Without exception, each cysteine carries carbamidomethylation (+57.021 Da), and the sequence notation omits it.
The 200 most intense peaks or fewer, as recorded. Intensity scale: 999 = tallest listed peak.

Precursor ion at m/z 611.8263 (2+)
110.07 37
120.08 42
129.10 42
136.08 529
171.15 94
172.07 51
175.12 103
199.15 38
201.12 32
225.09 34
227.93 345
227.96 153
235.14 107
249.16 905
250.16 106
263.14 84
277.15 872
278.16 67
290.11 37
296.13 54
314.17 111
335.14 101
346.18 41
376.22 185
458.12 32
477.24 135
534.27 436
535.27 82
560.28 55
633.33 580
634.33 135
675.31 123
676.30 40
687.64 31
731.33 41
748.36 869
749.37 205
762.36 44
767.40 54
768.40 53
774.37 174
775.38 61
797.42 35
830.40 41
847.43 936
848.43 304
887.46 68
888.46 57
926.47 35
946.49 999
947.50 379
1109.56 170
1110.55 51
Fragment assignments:
175.12: y_1 +R
477.24: y_4 +SQS
534.27: y_5 +G
633.33: y_6 +V
748.36: y_7 +D
847.43: y_8 +V
946.49: y_9 +V
1109.56: y_10 +Y
277.15: b_2 +IY
376.22: b_3 +V
731.33: y_7-NH3
830.40: y_8-NH3
249.16: a_2
171.15: internal-VV-CO
199.15: internal-VV
235.14: internal-YV-CO
263.14: internal-YV
314.17: internal-VVD
136.08: imm(Y)
250.16: a_2 isotope
278.16: b_2 isotope
535.27: y_5 isotope
634.33: y_6 isotope
749.37: y_7 isotope
848.43: y_8 isotope
947.50: y_9 isotope
Leading candidate: IYVVDVGSQSR 99%
Formula: C53H87N15O18; Theoretical neutral mass: 1221.6354 Da; Precursor mass error: +2.2 ppm; Share of listed intensity explained: 82%; Bonds covered: 8 of 10; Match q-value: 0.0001; Measured neutral mass: 1221.638 Da; Stretches of unproven order: S8-S10
Probable co-eluting peptide: GNYLVDVDGNR, 2+, precursor 611.30. Ions: b_2 172.07, b_3 335.14, y_3 346.18, y_5 560.28, y_6 675.31, y_8 887.46

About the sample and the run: Species listed for the study: Mus musculus and Heterocephalus glaber. Sample conditions: extract: in-gel tryptic digest. Protein digestion was performed with trypsin. The measurements used Orbitrap Exploris 480 as the mass spectrometer and HCD for fragmentation.